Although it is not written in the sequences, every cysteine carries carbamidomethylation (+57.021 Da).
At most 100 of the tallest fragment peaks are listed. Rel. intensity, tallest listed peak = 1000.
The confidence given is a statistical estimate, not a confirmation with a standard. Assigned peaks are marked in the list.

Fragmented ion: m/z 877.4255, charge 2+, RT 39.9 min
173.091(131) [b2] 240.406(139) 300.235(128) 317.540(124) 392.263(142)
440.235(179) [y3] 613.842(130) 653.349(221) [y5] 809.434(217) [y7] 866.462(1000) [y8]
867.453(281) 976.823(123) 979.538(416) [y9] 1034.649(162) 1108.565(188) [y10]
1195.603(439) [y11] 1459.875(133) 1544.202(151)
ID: TAEEQSEIGGVNVHQR - 99%
Modifications: none | Elemental formula: C71H116N24O28 | Theoretical neutral mass: 1752.8391 Da | Intensity explained: 65% | Bond coverage: 8 of 15 | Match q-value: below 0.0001 | From protein: Tetratricopeptide repeat protein (BATR1942_09165, A0ABM5LXW7) | Protein positions: 161-176

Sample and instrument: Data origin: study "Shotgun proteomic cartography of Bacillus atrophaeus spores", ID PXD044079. This sample is of Bacillus atrophaeus ATCC 9372 origin. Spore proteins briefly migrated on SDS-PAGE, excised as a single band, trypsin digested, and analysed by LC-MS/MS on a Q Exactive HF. Experimental condition: strain: ATCC 9372; material: spores; extract: SDS-PAGE single band, trypsin digest. Proteolysis was carried out with trypsin. The spectra were recorded on Q Exactive HF.